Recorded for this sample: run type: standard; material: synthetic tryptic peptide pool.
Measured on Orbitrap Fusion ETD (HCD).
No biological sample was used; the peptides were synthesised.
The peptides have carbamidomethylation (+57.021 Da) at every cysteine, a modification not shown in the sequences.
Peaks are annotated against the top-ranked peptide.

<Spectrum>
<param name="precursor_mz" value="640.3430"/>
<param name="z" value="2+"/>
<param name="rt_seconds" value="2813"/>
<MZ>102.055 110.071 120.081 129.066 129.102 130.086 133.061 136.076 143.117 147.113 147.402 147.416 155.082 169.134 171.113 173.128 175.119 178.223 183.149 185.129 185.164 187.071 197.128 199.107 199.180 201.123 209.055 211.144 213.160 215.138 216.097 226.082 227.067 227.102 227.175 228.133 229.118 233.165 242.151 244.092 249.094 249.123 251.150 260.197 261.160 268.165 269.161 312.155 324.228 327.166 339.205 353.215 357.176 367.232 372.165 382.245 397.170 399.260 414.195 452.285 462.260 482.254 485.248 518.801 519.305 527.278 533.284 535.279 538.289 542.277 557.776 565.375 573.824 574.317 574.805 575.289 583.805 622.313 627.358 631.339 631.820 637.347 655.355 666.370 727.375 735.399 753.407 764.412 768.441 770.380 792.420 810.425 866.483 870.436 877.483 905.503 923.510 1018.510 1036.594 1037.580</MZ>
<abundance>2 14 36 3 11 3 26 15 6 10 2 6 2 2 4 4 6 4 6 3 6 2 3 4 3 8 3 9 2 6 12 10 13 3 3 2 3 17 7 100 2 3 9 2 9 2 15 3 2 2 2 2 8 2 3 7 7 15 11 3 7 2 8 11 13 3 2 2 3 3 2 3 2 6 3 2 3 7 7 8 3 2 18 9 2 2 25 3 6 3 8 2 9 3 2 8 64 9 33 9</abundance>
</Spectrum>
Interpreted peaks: [(269.161, "y2"), (382.245, "y3"), (519.305, "y4"), (666.370, "y5"), (753.407, "y6"), (866.483, "y7"), (923.510, "y8"), (462.260, "y8++"), (1036.594, "y9"), (518.801, "y9++"), (244.092, "b2"), (357.176, "b3"), (414.195, "b4"), (527.278, "b5"), (574.805, "b10++"), (251.150, "y2-H2O"), (735.399, "y6-H2O"), (905.503, "y8-H2O"), (573.824, "y10-H2O++"), (574.317, "y10-NH3++"), (226.082, "b2-H2O"), (227.067, "b2-NH3"), (397.170, "b4-NH3"), (216.097, "a2"), (631.339, "precursor-H2O++"), (631.820, "precursor-NH3++"), (143.117, "int LG-CO"), (171.113, "int LG"), (173.128, "int LS-CO"), (201.123, "int LS"), (242.151, "int QL"), (372.165, "int SFH"), (485.248, "int LSFH"), (535.279, "int FHLH"), (110.071, "Imm-H"), (120.081, "Imm-F"), (1037.580, "y9 isotope")]
Interpretation: DQLGLSFHLHL - confident
Mods: none
Precursor mass error: -0.5 ppm
Share of listed intensity explained: 62%
Termini: one end was not made by the enzyme
Stretches of unproven order: D1-Q2